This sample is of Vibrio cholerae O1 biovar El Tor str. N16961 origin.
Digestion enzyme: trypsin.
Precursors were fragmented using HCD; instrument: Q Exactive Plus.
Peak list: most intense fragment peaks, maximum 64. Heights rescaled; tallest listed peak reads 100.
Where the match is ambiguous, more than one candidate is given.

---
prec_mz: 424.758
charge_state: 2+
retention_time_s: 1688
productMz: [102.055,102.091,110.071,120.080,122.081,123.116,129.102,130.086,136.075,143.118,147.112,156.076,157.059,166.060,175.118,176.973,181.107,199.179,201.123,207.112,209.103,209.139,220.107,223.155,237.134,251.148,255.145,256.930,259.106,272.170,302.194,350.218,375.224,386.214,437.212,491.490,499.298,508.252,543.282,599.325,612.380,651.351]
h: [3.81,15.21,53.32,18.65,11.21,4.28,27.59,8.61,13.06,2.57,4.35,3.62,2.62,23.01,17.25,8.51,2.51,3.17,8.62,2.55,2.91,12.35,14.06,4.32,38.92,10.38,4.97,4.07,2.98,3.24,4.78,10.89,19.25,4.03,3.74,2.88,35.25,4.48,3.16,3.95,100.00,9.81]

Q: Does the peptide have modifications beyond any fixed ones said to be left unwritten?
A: No modification to report.

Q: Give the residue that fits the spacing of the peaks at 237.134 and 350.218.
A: The spacing of 113.084 matches leucine or isoleucine (L/I), whose residue mass is 113.084.

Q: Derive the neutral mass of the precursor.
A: Computed: 847.501 Da. Method: (m/z − 1.00728) × 2.

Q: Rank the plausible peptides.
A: VHLLNPR
How sure: 85%
Could also be: VHLINPR, probability 15%

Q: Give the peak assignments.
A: 612.380 is y5 | 110.071 is imm(H) | 237.134 is b2 | 499.298 is y4 | 375.224 is y6(2+) | 175.118 is y1 | 209.139 is a2 | 350.218 is b3 | 251.148 is internal HL | 255.145 is y2-NH3 | 223.155 is internal HL-CO | 386.214 is y3 | 272.170 is y2

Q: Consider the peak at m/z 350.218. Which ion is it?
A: You are looking at b3 at m/z 350.218, which corresponds to the first 3 residues (VHL), charge 1+.